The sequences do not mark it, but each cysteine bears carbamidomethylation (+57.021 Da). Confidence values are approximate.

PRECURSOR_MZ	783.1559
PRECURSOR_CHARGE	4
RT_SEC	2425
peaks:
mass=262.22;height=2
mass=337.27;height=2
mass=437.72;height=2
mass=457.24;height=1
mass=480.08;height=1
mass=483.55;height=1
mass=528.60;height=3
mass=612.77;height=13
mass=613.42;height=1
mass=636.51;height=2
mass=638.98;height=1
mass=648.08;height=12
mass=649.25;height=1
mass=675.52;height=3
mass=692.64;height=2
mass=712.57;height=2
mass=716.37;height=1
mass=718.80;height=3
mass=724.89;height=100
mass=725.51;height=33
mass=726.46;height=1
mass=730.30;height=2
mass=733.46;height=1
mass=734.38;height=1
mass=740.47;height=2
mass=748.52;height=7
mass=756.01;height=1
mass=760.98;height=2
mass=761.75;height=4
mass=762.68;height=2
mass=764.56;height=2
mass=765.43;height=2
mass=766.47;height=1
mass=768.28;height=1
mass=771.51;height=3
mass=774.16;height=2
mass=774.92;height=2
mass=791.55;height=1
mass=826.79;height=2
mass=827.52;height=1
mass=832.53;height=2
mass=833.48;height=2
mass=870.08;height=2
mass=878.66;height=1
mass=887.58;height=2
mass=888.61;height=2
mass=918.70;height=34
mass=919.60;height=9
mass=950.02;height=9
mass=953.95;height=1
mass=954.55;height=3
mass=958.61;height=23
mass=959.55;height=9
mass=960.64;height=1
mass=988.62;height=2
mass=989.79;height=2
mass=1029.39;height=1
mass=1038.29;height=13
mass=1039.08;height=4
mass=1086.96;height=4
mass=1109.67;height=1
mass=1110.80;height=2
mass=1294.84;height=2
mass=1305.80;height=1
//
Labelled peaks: 262.22 -> y2 +SR, 760.98 -> y15 2+, 918.70 -> y18 2+ +PSM, 636.51 -> y19 3+ +A, 989.79 -> y20 2+ +A, 1038.29 -> y21 2+ +P, 692.64 -> y21 3+, 1086.96 -> y22 2+ +P, 724.89 -> y22 3+, 748.52 -> y23 3+ +A, 887.58 -> b9, 958.61 -> b10 +A, 528.60 -> b11 2+ +P, 648.08 -> b14 2+ +PAA, 612.77 -> y18 3+ or b13 2+, 959.55 -> b10 isotope
Proposed sequence: APDPPKAPLAPPAAPSMPSDFVASSKPVSGSR
Posterior probability: 0.90
Next best: none
Modifications: none; Share of listed intensity explained: 65%; Bond coverage: 8 of 31; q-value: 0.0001; Source protein: 3-hydroxyacyl-CoA dehydrogenase C-terminal domain-containing protein (Tb10.70.3190, Q38BJ2); Position in protein: 276-307; Species: Trypanosoma brucei

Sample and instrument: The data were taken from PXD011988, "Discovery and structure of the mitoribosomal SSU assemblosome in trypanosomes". Sampled organism(s): Trypanosoma brucei brucei TREU927. Proteolysis was carried out with trypsin. Which instrument? LTQ Orbitrap Elite. Fragment tolerance: 0.5 m/z.